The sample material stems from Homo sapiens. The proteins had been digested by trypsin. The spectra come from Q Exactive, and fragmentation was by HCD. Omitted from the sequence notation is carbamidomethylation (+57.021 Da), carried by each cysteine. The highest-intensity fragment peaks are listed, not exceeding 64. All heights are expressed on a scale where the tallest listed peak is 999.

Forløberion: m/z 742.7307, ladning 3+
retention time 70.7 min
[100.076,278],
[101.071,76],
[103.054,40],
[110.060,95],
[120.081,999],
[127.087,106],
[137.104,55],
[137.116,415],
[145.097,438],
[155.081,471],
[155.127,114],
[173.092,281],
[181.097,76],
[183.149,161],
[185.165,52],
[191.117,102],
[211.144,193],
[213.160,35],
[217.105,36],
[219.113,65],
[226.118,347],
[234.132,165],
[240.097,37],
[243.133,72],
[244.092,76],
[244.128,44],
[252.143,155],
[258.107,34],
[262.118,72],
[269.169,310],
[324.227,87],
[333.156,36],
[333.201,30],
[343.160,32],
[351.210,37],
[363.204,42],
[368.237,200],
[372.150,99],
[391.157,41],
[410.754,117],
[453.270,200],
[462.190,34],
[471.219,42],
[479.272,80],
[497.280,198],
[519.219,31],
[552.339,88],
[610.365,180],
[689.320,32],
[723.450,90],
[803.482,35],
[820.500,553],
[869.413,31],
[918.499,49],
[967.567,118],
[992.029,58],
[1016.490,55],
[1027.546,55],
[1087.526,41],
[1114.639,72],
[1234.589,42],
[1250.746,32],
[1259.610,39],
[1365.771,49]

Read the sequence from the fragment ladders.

The precursor, m/z 742.7307 with charge state 3+, has neutral mass 2225.170 Da.

y series, C-terminal residue first, counted from water plus a proton (19.018):
y1 155.127: +136.109 = K(+8.01)
y2 269.169: +114.042 = N
y3 368.237: +99.068 = V
y4 497.280: +129.043 = E
y5 610.365: +113.085 = L/I
y6 723.450: +113.085 = L/I
y7 820.500: +97.050 = P
y8 967.567: +147.067 = F
y9 1114.639: +147.072 = F
y10 1250.746: +136.107 = K(+8.01)
y11 1365.771: +115.025 = D
Remainder from the last y ion to MH+: 860.41 = an unread stretch

b series read N-terminus first; origin at a proton (1.007):
b2 173.092: +172.085 = possibly A + T (order not shown)
b3 244.128: +71.036 = A
b(n) 1259.610: +1015.482 = an unread stretch

The complement of y 1365.771 lies 617.29 from b 244.128: an unread stretch

These singly charged ions give only part of the sequence: <172.085>A<617.29>DK(+8)FFPLLEVNK(+8). Mass does not tell L from I, so L stands for either.

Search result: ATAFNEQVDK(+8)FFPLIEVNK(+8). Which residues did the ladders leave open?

Gap 172.085 -> AT (172.085)
Gap 617.29 -> FNEQV (617.281)
The whole peptide comes to 2225.170 Da, against 2225.170 measured.

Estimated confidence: 0.99
Assigned peaks:
- y1+, 155.127
- y2+, 269.169
- y3+, 368.237
- y4+, 497.280
- y5+, 610.365
- y6+, 723.450
- y7+, 820.500
- y7++, 410.754
- y8+, 967.567
- y9+, 1114.639
- y10+, 1250.746
- y11+, 1365.771
- y15++, 918.499
- y16++, 992.029
- y17++, 1027.546
- b2+, 173.092
- b3+, 244.128
- b11+, 1259.610
- y1-H2O+, 137.116
- y2-NH3+, 252.143
- y3-NH3+, 351.210
- y4-H2O+, 479.272
- b2-H2O+, 155.081
- b3-H2O+, 226.118
- a2+, 145.097
- PL-CO internal, 183.149
- AF-CO internal, 191.117
- PL internal, 211.144
- AF internal, 219.113
- EQ-H2O internal, 240.097
- IE internal, 243.133
- NE internal, 244.092
- EQ internal, 258.107
- FN internal, 262.118
- PLI internal, 324.227
- AFN internal, 333.156
- QVD internal, 343.160
- NEQ internal, 372.150
- FNE internal, 391.157
- PLIE internal, 453.270
- NEQV internal, 471.219
- FNEQ internal, 519.219
- PLIEV internal, 552.339
- Q immonium, 101.071
- F immonium, 120.081